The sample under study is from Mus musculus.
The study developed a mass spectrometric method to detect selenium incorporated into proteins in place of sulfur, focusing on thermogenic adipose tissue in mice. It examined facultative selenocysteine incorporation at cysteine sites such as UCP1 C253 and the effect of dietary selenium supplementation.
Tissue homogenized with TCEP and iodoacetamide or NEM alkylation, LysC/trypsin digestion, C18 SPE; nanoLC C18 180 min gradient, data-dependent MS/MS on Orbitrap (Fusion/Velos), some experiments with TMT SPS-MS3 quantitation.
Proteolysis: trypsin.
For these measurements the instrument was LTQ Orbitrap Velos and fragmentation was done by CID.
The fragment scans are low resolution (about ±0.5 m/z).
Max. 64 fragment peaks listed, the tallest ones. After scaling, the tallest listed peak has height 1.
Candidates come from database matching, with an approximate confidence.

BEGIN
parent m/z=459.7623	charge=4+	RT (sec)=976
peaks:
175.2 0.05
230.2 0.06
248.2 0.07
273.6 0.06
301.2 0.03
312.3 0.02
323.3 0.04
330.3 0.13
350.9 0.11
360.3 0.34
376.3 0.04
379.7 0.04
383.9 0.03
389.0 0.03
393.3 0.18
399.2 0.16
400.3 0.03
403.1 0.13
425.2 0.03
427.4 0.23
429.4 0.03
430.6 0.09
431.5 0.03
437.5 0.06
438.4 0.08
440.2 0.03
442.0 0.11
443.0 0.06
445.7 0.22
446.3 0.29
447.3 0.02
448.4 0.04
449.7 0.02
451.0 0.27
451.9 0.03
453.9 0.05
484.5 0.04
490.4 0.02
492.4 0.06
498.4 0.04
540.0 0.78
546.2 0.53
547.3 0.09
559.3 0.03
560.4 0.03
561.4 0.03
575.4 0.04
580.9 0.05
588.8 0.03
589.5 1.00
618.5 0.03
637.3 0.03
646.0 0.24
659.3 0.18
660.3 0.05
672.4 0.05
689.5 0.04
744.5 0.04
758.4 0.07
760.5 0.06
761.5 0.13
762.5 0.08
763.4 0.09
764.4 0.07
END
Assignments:
175.2: y1 +R
312.3: y2 +H
399.2: y3 +S
546.2: y4 +F
659.3: y5 +L
330.3: y5++
758.4: y6 +V
427.4: b6++
540.0: b8++ +PQ
360.3: b8+++
589.5: b9++ +V
393.3: b9+++
646.0: b10++ +L
400.3: y3 13C
547.3: y4 13C
660.3: y5 13C
Ranked matches: {"[TMT6plex]-RASHTAPQVLFSHR": "very strong, 99%"}
Mods: a TMT 6/10/11-plex tag on the N-terminus | Formula: C78[13C]4H131N26[15N]O21 | Precursor mass error: +4.5 ppm | Bond coverage: 7 of 13 | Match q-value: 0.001 | Protein match: Actin-related protein 2/3 complex subunit 2 (Arpc2, Q9CVB6) | Organism: Mus musculus | Neutral mass: 1835.020 Da